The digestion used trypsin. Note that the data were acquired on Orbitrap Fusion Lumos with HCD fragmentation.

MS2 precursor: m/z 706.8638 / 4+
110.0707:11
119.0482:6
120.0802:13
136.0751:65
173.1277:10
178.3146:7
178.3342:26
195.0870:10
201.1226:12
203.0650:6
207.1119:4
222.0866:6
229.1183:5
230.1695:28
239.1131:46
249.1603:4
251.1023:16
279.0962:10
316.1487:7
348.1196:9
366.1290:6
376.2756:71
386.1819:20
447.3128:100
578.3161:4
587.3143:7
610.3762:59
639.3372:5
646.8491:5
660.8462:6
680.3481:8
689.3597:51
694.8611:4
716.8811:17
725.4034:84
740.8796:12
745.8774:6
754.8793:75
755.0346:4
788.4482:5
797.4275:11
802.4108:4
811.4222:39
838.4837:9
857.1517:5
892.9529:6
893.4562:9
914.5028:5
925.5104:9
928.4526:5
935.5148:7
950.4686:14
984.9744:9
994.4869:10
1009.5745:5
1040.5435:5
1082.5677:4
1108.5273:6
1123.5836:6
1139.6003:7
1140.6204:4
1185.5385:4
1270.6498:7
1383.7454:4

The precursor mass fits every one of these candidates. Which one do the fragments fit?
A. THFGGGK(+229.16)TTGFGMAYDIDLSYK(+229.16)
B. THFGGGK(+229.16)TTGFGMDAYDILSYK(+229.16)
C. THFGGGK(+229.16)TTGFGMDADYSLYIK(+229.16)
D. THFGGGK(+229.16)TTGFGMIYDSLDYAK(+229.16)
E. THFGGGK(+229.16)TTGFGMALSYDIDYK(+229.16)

D (THFGGGK(+229.16)TTGFGMIYDSLDYAK(+229.16)).

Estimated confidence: 99%
Assigned peaks: 110.0707 = imm H, 120.0802 = imm F, 136.0751 = imm Y, 173.1277 = int SL-CO, 201.1226 = int SL, 203.0650 = int DS, 229.1183 = int LD, 230.1695 = whole tag, 239.1131 = b2, 251.1023 = int YD-CO, 279.0962 = int YD, 316.1487 = int DSL, 348.1196 = int YDS-H2O, 366.1290 = int YDS, 376.2756 = y1, 386.1819 = b3, 447.3128 = y2, 587.3143 = b10^2+, 610.3762 = y3, 660.8462 = b11^2+, 680.3481 = b12-H2O^2+, 689.3597 = b12^2+, 725.4034 = y4, 745.8774 = b13-H2O^2+, 754.8793 = b13^2+, 802.4108 = b14-H2O^2+, 811.4222 = b14^2+, 838.4837 = y5, 892.9529 = b15^2+, 893.4562 = b15^2+ isotope, 914.5028 = b7, 925.5104 = y6, 950.4686 = b16^2+, 984.9744 = b17-H2O^2+, 1040.5435 = y7